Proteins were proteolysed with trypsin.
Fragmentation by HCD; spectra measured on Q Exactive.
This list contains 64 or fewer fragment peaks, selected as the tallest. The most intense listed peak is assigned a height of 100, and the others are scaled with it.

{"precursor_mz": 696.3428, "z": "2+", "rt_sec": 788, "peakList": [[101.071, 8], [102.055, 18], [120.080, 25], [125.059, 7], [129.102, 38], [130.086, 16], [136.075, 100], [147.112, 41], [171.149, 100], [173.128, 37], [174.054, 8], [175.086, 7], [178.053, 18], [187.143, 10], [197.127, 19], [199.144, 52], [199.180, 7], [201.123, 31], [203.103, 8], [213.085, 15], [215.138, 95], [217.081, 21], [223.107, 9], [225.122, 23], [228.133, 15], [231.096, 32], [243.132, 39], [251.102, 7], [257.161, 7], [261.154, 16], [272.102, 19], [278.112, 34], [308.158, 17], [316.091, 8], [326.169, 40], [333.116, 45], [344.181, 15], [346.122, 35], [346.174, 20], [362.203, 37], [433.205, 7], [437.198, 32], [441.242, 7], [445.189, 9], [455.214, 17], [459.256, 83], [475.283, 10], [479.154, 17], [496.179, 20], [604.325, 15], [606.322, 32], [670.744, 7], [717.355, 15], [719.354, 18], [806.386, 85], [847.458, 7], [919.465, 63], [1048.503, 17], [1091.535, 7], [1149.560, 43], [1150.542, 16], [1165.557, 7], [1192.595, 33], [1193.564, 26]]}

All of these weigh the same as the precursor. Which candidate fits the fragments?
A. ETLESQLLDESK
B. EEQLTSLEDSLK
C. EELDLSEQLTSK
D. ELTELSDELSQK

D, sequence ELTELSDELSQK. Compare the matched b and y ions: 5 for A, 1 for B, 1 for C and 11 for D.

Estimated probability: 90%
Explained peaks: y1 (147.112), y3 (362.203), y4 (475.283), y5 (604.325), y6 (719.354), y7 (806.386), y8 (919.465), y9 (1048.503), y10 (1149.560), b2 (243.132), b3 (344.181), y1-H2O (129.102), y1-NH3 (130.086), y2-H2O (257.161), b2-H2O (225.122), b3-H2O (326.169), b4-H2O (455.214), a1 (102.055), a2 (215.138), int ELSD (445.189), imm(Q) (101.071)